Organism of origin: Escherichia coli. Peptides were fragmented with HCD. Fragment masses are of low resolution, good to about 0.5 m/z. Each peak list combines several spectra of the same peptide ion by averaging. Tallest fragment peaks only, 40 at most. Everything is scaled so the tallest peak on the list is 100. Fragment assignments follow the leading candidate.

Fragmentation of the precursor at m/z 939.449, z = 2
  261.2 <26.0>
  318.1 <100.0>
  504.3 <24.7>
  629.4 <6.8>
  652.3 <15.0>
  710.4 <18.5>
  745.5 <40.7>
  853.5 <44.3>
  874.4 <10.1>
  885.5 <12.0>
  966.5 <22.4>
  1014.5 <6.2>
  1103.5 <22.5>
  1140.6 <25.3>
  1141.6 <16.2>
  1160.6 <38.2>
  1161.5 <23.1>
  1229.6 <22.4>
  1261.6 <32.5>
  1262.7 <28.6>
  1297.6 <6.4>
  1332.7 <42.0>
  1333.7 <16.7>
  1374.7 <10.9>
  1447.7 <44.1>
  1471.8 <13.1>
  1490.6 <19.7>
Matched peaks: 504.3 (y4), 853.5 (y7 +DYA), 966.5 (y8 +I), 1103.5 (y9 +H), 1160.6 (y10 +G), 1261.6 (y11 +T), 1332.7 (y12 +A), 1447.7 (y13 +D), 261.2 (b2 +PY), 318.1 (b3 +G), 1140.6 (b11), 652.3 (b12++ +Y), 1374.7 (b13 +A), 745.5 (b14++ +D), 1471.8 (b14-H2O), 1141.6 (b11 isotope), 1161.5 (y10 isotope), 1262.7 (y11 isotope), 1333.7 (y12 isotope)
Possible identities:
#1 PYGIDATGHIDYADLEK, very strong
Calculated monoisotopic mass: 1876.8843 Da
Share of listed intensity explained: 85%
Bond coverage: 13 of 16
Source protein: Serine hydroxymethyltransferase (glyA, P0A825)
Taxon: Escherichia coli